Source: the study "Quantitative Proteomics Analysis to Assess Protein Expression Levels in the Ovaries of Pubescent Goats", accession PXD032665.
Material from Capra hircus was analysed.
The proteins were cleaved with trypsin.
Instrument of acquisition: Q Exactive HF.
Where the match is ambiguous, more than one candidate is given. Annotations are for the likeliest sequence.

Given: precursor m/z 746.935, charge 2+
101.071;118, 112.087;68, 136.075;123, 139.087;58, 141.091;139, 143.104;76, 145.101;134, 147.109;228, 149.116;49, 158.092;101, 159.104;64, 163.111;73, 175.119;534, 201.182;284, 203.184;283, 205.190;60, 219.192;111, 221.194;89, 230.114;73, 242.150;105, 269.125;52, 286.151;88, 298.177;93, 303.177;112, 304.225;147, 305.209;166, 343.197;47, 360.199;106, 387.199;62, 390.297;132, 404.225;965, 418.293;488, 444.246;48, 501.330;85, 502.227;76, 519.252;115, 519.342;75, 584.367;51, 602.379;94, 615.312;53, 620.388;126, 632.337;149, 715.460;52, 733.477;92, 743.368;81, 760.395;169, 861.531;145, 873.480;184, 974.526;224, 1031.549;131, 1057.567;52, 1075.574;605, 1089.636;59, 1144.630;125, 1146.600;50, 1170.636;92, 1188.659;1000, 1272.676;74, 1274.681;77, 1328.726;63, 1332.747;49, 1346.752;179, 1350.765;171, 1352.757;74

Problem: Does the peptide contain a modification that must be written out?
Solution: Reportable modification: yes; an iTRAQ 8-plex tag on the N-terminus.

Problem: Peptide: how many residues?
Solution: It has 10 residues.

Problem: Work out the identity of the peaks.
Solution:
- y1 +R, 175.12
- y2 +Q, 303.18
- y3 +T, 404.23
- y4 +D, 519.25
- y5 +L, 632.34
- y6 +Q, 760.40
- y7 +L, 873.48
- y8 +T, 974.53
- y9 +T, 1075.57
- b1 +[iTRAQ8plex]-L, 418.29
- b2 +T, 519.34
- b3 +T, 620.39
- b4 +L, 733.48
- b5 +Q, 861.53
- b7 +LD, 1089.64
- y1-NH3, 158.09
- y2-NH3, 286.15
- y3-NH3, 387.20
- y4-NH3, 502.23
- y5-NH3, 615.31
- y6-NH3, 743.37
- y9-H2O, 1057.57
- b2-H2O, 501.33
- b3-H2O, 602.38
- b4-H2O, 715.46
- a1, 390.30
- int(TQ), 230.11
- int(LQ), 242.15
- int(TLQ), 343.20
- int(TTLQ), 444.25
- immonium Q, 101.07
- immonium R-NH3, 112.09

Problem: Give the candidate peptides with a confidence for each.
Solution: [iTRAQ8plex]-LTTLQLDTQR
Probability: 0.99

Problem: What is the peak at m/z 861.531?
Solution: Identity of m/z 861.531: b5 - the first 5 residues (LTTLQ), charge 1+.

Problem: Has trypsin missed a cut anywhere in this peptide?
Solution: There are none.

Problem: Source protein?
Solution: DBC1/CARP1 catalytically inactive NUDIX hydrolase domain-containing protein (A0A8C2XW05), residues 924 to 933; the same sequence is also encoded elsewhere (other genes: 2).